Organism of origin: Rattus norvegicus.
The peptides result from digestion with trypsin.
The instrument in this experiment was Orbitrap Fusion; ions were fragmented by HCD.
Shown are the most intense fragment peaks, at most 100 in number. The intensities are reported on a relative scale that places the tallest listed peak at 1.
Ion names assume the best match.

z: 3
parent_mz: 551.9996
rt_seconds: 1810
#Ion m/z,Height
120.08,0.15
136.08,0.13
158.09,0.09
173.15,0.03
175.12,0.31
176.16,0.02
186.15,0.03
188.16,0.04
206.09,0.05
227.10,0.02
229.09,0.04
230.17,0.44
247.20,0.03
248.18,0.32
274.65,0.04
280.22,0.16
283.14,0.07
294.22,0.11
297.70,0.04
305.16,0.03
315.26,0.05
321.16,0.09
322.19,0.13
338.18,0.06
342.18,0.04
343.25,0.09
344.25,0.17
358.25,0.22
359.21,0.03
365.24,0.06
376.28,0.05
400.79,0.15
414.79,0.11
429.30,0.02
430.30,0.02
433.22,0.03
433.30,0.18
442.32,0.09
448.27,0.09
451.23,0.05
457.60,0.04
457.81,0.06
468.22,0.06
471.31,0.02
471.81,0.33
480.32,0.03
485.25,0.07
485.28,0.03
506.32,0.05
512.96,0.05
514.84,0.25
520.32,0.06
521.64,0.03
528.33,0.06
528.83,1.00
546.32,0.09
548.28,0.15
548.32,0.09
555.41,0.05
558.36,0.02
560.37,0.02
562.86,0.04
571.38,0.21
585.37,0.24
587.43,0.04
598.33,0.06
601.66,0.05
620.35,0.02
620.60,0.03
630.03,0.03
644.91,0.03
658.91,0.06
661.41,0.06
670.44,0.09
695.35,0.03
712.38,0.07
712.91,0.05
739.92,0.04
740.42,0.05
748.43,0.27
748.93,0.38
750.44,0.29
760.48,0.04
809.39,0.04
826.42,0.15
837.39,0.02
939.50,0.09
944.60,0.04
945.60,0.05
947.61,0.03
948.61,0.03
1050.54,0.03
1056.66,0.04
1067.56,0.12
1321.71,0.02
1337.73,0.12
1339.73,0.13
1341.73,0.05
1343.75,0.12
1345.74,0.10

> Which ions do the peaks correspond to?
175.12 = y1; 338.18 = y2; 485.25 = y3; 598.33 = y4; 712.38 = y5; 826.42 = y6; 939.50 = y7; 1067.56 = y8; 587.43 = b1; 294.22 = b1²⁺; 358.25 = b2²⁺; 414.79 = b3²⁺; 471.81 = b4²⁺; 1056.66 = b5; 528.83 = b5²⁺; 585.37 = b6²⁺; 658.91 = b7²⁺; 158.09 = y1-NH3; 321.16 = y2-NH3; 468.22 = y3-NH3; 695.35 = y5-NH3; 809.39 = y6-NH3; 1050.54 = y8-NH3; 520.32 = b5-NH3²⁺; 546.32 = p-NH3³⁺; 342.18 = INN internal; 120.08 = immonium F; 136.08 = immonium Y; 230.17 = tag ion

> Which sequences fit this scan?
[+229.1629]-K[+229.1629]QINNIFYR
Confidence: 99%
Close rivals: none in contention

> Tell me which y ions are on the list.
y1, y2, y3, y4, y5, y6, y7 and y8.